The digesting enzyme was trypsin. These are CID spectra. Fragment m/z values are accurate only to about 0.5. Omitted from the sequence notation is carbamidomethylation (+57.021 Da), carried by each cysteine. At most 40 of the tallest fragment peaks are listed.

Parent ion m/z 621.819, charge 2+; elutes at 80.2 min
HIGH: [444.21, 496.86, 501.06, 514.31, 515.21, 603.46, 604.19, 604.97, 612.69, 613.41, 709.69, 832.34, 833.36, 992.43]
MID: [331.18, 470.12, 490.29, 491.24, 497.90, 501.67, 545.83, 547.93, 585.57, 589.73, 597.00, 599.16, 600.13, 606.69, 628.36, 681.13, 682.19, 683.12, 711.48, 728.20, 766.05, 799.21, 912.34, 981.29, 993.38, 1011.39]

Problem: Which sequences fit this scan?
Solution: SYCGFIAIVGR - firm, 99%

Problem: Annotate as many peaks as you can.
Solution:
m/z 331.18: y(3)
m/z 444.21: y(4)
m/z 515.21: y(5)
m/z 628.36: y(6)
m/z 832.34: y(8)
m/z 992.43: y(9)
m/z 496.86: y(9)++
m/z 728.20: b(6)
m/z 799.21: b(7)
m/z 912.34: b(8)
m/z 1011.39: b(9)
m/z 612.69: p-H2O++
m/z 833.36: y(8) M+1
m/z 993.38: y(9) M+1

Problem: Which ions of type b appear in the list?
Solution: b6, b7, b8 and b9.

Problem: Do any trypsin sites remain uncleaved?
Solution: There are none.

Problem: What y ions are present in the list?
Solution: y3, y4, y5, y6, y8 and y9.

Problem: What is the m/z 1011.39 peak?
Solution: The peak at m/z 1011.39 belongs to b(9), i.e. the first 9 residues (SYCGFIAIV), charge 1+.